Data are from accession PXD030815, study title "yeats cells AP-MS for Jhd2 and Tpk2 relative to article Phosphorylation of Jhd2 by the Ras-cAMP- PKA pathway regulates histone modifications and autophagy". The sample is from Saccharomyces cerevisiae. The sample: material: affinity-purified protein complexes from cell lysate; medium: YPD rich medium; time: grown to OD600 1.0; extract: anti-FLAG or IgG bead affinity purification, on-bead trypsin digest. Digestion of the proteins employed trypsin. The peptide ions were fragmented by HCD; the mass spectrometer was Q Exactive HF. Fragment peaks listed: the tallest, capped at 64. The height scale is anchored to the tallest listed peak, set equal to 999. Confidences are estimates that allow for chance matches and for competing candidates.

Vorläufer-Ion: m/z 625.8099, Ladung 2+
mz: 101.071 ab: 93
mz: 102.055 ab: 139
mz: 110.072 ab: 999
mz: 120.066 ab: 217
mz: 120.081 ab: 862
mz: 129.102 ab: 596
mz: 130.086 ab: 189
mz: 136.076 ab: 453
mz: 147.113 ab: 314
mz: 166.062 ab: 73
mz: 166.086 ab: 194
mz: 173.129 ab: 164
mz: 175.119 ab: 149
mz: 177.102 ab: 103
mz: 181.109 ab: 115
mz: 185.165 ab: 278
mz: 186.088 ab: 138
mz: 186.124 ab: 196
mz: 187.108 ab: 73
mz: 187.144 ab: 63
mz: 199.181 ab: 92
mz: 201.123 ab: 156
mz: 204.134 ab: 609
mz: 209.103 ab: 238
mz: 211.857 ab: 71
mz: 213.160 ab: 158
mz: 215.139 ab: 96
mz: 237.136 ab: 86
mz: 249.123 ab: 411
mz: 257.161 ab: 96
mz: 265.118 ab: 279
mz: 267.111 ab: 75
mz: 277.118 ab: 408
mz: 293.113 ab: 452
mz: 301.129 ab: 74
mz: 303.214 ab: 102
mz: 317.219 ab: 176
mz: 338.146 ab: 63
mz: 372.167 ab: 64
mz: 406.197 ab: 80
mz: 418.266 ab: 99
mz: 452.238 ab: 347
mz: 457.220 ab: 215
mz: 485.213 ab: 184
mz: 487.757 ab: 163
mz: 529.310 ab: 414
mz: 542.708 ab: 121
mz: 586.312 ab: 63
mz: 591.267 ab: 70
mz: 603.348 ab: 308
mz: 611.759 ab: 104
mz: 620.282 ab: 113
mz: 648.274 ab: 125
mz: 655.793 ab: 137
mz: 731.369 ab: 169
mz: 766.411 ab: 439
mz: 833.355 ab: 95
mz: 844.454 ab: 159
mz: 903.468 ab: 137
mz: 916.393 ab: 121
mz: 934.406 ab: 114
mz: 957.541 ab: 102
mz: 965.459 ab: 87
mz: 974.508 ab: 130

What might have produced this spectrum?
FEAHYGQTLGK - 99%

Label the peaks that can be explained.
147.11 (y1) | 204.13 (y2) | 317.22 (y3) | 418.27 (y4) | 603.35 (y6) | 766.41 (y7) | 903.47 (y8) | 452.24 (y8(2+)) | 974.51 (y9) | 487.76 (y9(2+)) | 277.12 (b2) | 485.21 (b4) | 648.27 (b5) | 833.36 (b7) | 934.41 (b8) | 129.10 (y1-18) | 130.09 (y1-17) | 186.12 (y2-18) | 187.11 (y2-17) | 916.39 (b8-18) | 249.12 (a2) | 457.22 (a4) | 620.28 (a5) | 181.11 (internal AH-28) | 186.09 (internal GQ) | 187.14 (internal TL-28) | 209.10 (internal AH) | 215.14 (internal TL) | 301.13 (internal HY) | 338.15 (internal EAH) | 372.17 (internal AHY) | 101.07 (Imm-Q) | 102.06 (Imm-E) | 110.07 (Imm-H) | 120.08 (Imm-F) | 136.08 (Imm-Y)

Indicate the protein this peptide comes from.
Small ribosomal subunit protein eS8A (RPS8A, P0CX39), residues 113 to 123.